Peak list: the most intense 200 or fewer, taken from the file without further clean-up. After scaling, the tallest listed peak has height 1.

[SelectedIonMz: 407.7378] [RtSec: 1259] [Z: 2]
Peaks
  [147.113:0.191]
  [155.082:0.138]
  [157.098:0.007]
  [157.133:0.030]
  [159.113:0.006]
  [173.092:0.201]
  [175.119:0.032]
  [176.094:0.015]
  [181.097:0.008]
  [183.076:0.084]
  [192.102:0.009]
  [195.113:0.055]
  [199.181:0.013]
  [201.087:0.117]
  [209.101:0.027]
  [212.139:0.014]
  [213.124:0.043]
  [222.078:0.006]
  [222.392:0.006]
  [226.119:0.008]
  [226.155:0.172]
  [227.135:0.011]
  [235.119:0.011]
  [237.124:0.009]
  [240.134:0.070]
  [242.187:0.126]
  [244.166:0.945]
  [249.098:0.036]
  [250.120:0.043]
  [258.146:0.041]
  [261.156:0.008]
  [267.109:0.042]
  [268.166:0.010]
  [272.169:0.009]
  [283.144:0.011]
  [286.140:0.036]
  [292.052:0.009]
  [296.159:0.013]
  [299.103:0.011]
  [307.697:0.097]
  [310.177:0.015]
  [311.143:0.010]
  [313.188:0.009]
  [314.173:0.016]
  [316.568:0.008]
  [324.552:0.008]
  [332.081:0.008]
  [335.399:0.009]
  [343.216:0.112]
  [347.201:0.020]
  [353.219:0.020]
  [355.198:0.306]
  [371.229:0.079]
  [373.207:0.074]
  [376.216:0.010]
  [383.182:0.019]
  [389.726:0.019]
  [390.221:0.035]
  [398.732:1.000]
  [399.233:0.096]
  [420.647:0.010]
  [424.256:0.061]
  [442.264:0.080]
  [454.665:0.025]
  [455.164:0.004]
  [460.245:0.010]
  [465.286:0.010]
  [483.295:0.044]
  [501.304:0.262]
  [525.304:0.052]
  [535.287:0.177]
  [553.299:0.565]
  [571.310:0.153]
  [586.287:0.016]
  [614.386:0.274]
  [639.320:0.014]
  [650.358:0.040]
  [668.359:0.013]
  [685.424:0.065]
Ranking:
* EALKEPK - 99%
Mods: none
Molecular formula: C36H63N9O12
Theoretical neutral mass: 813.4596 Da
Precursor mass error: +1.8 ppm
Matched intensity: 83%
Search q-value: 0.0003
Observed mass: 813.461 Da
Peak labels: y1 at 147.113, a2 at 173.092, b2-H2O at 183.076, b2 at 201.087, b4-NH3++ at 213.124, y2-H2O at 226.155, int. KE-H2O at 240.134, int. LK at 242.187, y2 at 244.166, int. KE at 258.146, b3-H2O at 296.159, y5++ at 307.697, b3 at 314.173, y6++ at 343.216, int. LKE-H2O at 353.219, y3-H2O at 355.198, int. LKE at 371.229, y3 at 373.207, parent-H2O++ at 398.732, parent-H2O++ isotope at 399.233, b4-H2O at 424.256, b4 at 442.264, y4-H2O at 483.295, y4 at 501.304, b5-H2O at 553.299, b5 at 571.310, y5 at 614.386, b6-H2O at 650.358, b6 at 668.359, y6 at 685.424

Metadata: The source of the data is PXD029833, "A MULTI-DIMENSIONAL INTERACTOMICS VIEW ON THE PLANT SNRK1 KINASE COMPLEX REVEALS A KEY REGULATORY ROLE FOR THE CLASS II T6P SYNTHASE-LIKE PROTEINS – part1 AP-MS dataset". The biological material was derived from Arabidopsis thaliana. Peptides were generated by digestion with trypsin.